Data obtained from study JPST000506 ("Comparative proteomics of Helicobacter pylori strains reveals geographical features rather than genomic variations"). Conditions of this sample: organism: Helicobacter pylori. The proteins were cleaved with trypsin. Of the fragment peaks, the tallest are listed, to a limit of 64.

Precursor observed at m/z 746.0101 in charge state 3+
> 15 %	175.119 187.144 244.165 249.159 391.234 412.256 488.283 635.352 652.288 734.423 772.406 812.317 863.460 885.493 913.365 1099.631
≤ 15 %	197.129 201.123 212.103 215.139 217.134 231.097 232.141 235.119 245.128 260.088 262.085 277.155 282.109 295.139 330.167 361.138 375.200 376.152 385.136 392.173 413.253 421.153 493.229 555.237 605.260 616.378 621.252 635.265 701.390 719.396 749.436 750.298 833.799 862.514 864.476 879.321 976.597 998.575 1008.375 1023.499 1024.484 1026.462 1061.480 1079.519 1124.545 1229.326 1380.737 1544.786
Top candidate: IYTEVLTSGDMITC(+57.02)PYC(+57.02)GR (0.99)
Formula: C95H150N24O32S3
Calculated mass: 2235.0010 Da
Precursor mass error: +3.3 ppm
Share of listed intensity explained: 39%
Cleavages seen: 11 of 18
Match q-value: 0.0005
Measured neutral mass: 2235.008 Da
Peaks accounted for: 652.29 y5, 913.37 y7, 812.32 y6, 175.12 y1, 249.16 a2, 719.40 b6, 1026.46 y8, 1079.52 b10, 392.17 y3, 277.16 b2, 330.17 internal TEV, 260.09 internal SGD, 232.14 y2, 701.39 b6-H2O, 635.27 y5-NH3, 555.24 y4, 493.23 internal YTEV, 361.14 internal TSGD, 421.15 internal C(+57.02)PY